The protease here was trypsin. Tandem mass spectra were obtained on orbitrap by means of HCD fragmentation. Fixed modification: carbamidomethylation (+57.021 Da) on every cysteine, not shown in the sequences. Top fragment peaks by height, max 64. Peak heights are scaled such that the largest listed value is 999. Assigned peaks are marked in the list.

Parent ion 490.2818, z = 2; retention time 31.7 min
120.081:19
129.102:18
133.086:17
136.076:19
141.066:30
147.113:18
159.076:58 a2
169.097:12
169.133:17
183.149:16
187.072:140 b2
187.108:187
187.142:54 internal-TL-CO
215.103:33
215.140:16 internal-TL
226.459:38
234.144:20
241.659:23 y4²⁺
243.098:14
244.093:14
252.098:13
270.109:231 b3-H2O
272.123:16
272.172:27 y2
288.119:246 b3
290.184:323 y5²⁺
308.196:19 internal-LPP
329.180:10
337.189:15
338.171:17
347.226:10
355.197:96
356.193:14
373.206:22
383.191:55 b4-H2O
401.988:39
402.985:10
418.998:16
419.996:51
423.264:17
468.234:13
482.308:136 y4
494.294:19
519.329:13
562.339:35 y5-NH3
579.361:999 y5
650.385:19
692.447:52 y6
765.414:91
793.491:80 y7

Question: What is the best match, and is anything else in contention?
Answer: GETLPPLPR 0.99

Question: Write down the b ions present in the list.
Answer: b2 and b3.